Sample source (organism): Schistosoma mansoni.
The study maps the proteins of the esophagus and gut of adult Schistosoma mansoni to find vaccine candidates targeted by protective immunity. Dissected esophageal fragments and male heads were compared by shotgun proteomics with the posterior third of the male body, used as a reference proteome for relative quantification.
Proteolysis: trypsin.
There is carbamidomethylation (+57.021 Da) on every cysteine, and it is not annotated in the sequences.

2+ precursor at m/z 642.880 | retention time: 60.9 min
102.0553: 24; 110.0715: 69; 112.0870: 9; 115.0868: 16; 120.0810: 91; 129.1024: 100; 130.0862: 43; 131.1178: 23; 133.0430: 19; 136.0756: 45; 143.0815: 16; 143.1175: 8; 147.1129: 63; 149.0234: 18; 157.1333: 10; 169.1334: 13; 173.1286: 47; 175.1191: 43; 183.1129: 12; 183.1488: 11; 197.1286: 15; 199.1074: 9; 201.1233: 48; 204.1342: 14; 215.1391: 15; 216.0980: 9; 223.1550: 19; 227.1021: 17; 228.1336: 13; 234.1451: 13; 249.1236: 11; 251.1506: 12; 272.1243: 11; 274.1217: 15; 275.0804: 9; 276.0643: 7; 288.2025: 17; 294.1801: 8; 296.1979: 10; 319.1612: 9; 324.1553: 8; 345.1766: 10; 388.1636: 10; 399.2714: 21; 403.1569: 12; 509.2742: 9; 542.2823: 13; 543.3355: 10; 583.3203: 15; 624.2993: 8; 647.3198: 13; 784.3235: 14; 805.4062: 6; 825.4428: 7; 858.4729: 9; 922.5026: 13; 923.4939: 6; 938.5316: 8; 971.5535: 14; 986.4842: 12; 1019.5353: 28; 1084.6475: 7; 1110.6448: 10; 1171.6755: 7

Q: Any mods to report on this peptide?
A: None.

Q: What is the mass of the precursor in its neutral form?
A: Take the m/z, subtract 1.00728, multiply what remains by 2, and you get 1283.745 Da.

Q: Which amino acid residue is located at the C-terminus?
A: Lysine, i.e. K.

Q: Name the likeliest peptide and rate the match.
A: LSLLERPETVK [99%]

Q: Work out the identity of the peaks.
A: y1 at 147.1129, y7 at 858.4729, y8 at 971.5535, y9 at 1084.6475, y10 at 1171.6755, b2 at 201.1233, b8 at 938.5316, y1-H2O at 129.1024, y1-NH3 at 130.0862, b2-H2O at 183.1129, b3-H2O at 296.1979, a2 at 173.1286, imm(E) at 102.0553, imm(R-NH3) at 112.0870

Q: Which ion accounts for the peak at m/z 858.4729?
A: m/z 858.4729 is labelled y7, which refers to the last 7 residues (ERPETVK), charge 1+.

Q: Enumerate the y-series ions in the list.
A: y1, y7, y8, y9 and y10.

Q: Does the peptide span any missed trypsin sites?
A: No missed sites.

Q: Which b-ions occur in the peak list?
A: b2 and b8.